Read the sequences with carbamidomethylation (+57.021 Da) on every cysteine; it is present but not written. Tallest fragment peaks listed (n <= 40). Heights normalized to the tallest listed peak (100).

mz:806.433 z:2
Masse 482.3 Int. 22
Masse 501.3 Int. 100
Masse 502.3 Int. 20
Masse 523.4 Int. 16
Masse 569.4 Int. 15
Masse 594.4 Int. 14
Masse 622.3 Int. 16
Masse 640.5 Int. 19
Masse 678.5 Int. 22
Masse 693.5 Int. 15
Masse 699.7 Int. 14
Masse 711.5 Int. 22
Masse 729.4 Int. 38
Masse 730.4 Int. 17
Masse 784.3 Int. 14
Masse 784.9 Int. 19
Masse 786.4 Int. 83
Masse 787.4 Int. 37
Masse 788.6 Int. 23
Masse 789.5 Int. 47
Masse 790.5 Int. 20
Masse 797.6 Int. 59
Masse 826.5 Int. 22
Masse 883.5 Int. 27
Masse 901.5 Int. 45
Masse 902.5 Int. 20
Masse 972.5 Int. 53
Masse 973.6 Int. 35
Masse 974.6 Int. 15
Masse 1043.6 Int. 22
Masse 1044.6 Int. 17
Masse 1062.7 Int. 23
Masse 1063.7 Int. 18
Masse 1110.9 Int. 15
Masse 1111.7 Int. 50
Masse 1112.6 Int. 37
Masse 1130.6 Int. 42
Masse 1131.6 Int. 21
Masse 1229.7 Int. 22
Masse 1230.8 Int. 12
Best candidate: GILVVSAADGPMPQTR
Match confidence: firm, 99%
Mods: none | Elemental formula: C69H118N20O22S | Theoretical neutral mass: 1610.8450 Da | Explained intensity: 77% | Protein's organism: Staphylococcus aureus | Neutral mass: 1610.851 Da | Termini: one end was not made by the enzyme | Order not fixed by the main ion series: G1-V4, P11-M12, P13-R16
Fragment ions: y4 (501.3) | y7 (786.4) | p-H2O 2+ (797.6) | y9 (972.5) | b12 (1111.7) | y8 (901.5) | y11 (1130.6) | y6 (729.4) | b12 13C (1112.6) | y7 13C (787.4) | y9 13C (973.6) | b10 (883.5) | b8 (711.5) | b9 (826.5) | b5 (482.3) | y10 (1043.6) | y12 (1229.7) | y11 13C (1131.6) | y8 13C (902.5) | y4 13C (502.3) | b7 (640.5) | y6 13C (730.4) | y10 13C (1044.6) | b7-H2O (622.3) | b6 (569.4) | b8-H2O (693.5) | y12 13C (1230.8)

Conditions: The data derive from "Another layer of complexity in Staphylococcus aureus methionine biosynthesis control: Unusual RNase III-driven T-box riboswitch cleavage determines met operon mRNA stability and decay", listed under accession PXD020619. The origin of the sample is Staphylococcus aureus subsp. aureus str. Newman. Protein cleavage by trypsin. Fragmentation technique: CID. Low-resolution MS/MS; allow 0.5 m/z on fragment masses.